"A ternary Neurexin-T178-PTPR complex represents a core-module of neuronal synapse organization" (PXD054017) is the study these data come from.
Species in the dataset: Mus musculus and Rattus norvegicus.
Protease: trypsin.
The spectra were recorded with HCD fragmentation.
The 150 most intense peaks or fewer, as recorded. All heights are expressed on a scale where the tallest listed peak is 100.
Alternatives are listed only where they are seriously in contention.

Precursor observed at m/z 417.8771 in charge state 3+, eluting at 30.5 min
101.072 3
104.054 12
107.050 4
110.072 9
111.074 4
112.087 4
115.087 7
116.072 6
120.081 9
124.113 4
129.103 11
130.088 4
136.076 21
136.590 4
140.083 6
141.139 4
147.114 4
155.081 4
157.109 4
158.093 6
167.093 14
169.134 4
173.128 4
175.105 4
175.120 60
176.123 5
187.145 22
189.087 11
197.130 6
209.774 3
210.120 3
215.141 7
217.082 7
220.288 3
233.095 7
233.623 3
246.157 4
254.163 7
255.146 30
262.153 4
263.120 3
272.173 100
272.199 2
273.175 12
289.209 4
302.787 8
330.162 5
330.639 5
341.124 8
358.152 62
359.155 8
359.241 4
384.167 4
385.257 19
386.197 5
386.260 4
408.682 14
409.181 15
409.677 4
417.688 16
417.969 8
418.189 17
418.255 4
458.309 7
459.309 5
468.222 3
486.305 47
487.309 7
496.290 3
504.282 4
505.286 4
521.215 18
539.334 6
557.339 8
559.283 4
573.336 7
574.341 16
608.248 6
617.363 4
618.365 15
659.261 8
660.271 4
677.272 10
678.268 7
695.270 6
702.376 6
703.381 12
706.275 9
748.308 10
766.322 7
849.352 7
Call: (cam)-YHYSSATIPR
Confidence in the match: tentative
Competing matches: YH(cam)YSSATIPR [doubtful]
Observed mass: 1250.609 Da
Peak annotations under the best match: imm. H (110.072), imm. R-NH3 (112.087), imm. Y (136.076), y2 2+ (136.590), y1-H2O (157.109), y1-NH3 (158.093), y1 (175.120), y1 isotope (176.123), internal TI-CO (187.145), internal TI-H2O (197.130), internal TI (215.141), y2-H2O (254.163), y2-NH3 (255.146), y2 (272.173), y2 isotope (273.175), b2 (358.152), b2 isotope (359.155), y3 (385.257), y3 isotope (386.260), y4 (486.305), y4 isotope (487.309), b3 (521.215), y5-H2O (539.334), y5 (557.339), b4 (608.248), b5-H2O (677.272), b6-H2O (748.308), b6 (766.322), b7-H2O (849.352)